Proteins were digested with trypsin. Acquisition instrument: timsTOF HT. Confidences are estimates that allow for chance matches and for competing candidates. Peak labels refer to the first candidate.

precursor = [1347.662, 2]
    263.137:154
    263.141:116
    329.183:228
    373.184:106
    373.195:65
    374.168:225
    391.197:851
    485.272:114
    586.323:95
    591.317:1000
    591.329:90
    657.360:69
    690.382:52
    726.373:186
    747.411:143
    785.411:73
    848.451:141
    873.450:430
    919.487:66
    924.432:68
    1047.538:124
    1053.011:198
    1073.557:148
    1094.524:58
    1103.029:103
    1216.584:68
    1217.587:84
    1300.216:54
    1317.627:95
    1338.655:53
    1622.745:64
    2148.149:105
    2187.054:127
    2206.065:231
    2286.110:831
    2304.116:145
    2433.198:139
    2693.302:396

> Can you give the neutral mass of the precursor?
2693.309 Da, which is the difference m/z − 1.00728 multiplied by 2.

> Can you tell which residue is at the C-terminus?
The residue is phenylalanine (F).

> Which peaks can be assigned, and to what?
ion	m/z
y2	263.137
y3	391.197
y5	591.317
y6	690.382
y7	747.411
y8	848.451
y9	919.487
y10	1047.538
b6	726.373
b7	873.450
b9	1073.557
b11	1317.627
b21	2304.116
y3-H2O	373.184
y3-NH3	374.168
b20-H2O	2187.054
b21-H2O	2286.110
prec-H2O++	1338.655
internal-TVQ	329.183

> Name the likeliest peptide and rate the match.
LEQQNLFSLDEAMQQATGVTVQPF
How sure: very high